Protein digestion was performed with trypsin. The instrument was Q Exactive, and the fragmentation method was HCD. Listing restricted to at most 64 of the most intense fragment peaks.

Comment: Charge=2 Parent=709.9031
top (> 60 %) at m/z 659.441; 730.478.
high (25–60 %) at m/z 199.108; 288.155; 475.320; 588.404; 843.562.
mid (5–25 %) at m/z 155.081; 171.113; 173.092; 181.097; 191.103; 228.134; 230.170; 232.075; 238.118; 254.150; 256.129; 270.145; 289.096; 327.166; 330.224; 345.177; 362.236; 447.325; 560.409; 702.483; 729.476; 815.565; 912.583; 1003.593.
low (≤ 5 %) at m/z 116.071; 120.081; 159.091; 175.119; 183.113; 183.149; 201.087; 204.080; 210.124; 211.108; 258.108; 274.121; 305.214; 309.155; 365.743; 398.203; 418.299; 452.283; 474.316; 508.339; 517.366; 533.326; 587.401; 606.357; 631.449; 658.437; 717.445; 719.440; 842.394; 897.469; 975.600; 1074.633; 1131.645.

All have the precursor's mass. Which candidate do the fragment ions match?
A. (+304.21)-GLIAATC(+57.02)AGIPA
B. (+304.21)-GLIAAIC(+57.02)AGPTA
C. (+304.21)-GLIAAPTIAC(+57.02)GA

The peptide is (+304.21)-GLIAAIC(+57.02)AGPTA (B).

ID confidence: 99%
Interpreted peaks: 155.081 int GP | 171.113 int PT-CO | 173.092 y2-H2O | 181.097 int PT-H2O | 191.103 y2 | 199.108 int PT | 204.080 int C(+57.02)A-CO | 232.075 int C(+57.02)A | 238.118 int GPT-H2O | 256.129 int GPT | 270.145 y3-H2O | 274.121 int IC(+57.02) | 288.155 y3 | 289.096 int C(+57.02)AG | 305.214 intact tag | 327.166 y4-H2O | 345.177 y4 | 362.236 b1 | 398.203 y5-H2O | 447.325 a2 | 475.320 b2 | 560.409 a3 | 588.404 b3 | 631.449 a4 | 659.441 b4 | 702.483 a5 | 730.478 b5 | 815.565 a6 | 843.562 b6 | 975.600 a7 | 1003.593 b7 | 1074.633 b8 | 1131.645 b9